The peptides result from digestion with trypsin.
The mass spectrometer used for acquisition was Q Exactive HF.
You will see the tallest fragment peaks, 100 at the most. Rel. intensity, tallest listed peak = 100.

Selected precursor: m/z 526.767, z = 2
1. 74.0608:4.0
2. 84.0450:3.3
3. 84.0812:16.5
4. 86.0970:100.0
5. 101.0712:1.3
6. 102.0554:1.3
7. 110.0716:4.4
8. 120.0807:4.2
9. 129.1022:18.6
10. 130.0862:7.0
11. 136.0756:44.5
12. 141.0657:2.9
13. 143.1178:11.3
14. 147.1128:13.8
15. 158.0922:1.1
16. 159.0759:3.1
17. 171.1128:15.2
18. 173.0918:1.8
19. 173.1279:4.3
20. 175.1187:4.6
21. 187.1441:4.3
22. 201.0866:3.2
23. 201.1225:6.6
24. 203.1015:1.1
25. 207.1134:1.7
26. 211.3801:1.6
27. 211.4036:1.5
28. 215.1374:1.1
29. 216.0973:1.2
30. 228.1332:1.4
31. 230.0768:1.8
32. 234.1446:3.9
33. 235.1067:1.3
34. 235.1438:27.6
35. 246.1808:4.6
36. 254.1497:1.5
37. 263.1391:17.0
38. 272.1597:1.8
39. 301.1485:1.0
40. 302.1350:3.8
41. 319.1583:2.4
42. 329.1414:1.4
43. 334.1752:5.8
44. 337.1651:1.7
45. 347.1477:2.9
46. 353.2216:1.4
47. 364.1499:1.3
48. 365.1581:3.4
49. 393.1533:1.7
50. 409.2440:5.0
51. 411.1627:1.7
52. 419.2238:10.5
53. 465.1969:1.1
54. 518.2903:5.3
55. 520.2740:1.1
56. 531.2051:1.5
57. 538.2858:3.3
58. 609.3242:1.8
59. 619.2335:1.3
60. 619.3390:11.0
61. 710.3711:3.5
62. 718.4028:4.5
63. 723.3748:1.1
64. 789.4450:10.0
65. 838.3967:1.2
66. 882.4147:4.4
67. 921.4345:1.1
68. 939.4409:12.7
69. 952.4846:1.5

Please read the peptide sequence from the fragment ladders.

With a charge of 2+, the precursor at m/z 526.767 amounts to 1051.519 Da as a neutral molecule.

y ladder, starting at 19.018 for water plus a proton, read from the C-terminus:
y1 147.1128: +128.0950 = K
y2 246.1808: +99.0680 = V
y3 409.2440: +163.0632 = Y
y4 538.2858: +129.0418 = E
y5 609.3242: +71.0384 = A
y6 710.3711: +101.0469 = T
y8 882.4147: +172.0436 = a gap that may be D + G (this step gives no order)
y9 939.4409: +57.0262 = G
Taking the last y ion from MH+ leaves 113.09 = L/I

For the b series, read from the N-terminus and start from a proton (1.007):
b2 171.1128: +170.1055 = a gap that may be A + V, or G + L/I (this step gives no order)
b3 228.1332: +57.0204 = G

Across the two ladders, b 228.1332 to the complement of y 710.3711: 115.03 = D

The matched sequence, LGGDTAEYVK, has a theoretical mass of 1051.519 Da. The steps do not tell L from I, so the letters chosen there are not shown by the ladders.

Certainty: very high, 99%
Matched peaks:
* 147.1128 = y1
* 246.1808 = y2
* 409.2440 = y3
* 538.2858 = y4
* 609.3242 = y5
* 710.3711 = y6
* 882.4147 = y8
* 939.4409 = y9
* 171.1128 = b2
* 228.1332 = b3
* 129.1022 = y1-H2O
* 130.0862 = y1-NH3
* 520.2740 = y4-H2O
* 921.4345 = y9-H2O
* 143.1178 = a2
* 173.0918 = int TA
* 201.0866 = int AE
* 230.0768 = int GGD
* 235.1438 = int YV-CO
* 263.1391 = int YV
* 302.1350 = int TAE
* 364.1499 = int AEY
* 465.1969 = int TAEY
* 74.0608 = T immonium
* 84.0450 = E-H2O immonium
* 84.0812 = K-NH3 immonium
* 86.0970 = L/I immonium
* 102.0554 = E immonium
* 136.0756 = Y immonium